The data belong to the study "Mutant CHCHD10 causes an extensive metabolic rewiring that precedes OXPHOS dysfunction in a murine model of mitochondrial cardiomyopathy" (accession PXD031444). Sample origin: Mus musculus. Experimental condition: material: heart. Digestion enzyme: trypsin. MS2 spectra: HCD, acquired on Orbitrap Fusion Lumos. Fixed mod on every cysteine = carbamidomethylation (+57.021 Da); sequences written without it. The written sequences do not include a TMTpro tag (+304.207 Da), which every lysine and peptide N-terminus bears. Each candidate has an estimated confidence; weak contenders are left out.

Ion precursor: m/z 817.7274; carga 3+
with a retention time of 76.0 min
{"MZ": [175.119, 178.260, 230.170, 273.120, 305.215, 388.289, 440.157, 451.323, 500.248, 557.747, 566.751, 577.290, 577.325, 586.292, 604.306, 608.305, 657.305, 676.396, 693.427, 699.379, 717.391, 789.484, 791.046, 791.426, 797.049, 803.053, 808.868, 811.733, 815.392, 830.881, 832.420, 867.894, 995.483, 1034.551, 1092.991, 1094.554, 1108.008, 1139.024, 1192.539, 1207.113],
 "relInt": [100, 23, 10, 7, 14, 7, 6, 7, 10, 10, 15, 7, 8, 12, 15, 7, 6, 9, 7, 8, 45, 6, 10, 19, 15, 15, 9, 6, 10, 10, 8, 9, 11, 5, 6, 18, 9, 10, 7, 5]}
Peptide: GTGGVDTAAVADVYDISNIDR and a calcium ion in place of two protons (+37.947 Da), position not fixed by the fragments, 0.90
Measured neutral mass: 2450.160 Da
Peak assignments: 175.119 y1, 273.120 y2-NH3, 305.215 intact tag, 500.248 y4-NH3, 577.325 b4, 586.292 y5-H2O, 604.306 y5, 676.396 b5, 699.379 y6-H2O, 717.391 y6, 791.426 b6, 811.733 parent-H2O³⁺, 815.392 y7-NH3, 830.881 y15²⁺, 832.420 y7, 995.483 y8, 1034.551 b9, 1094.554 y9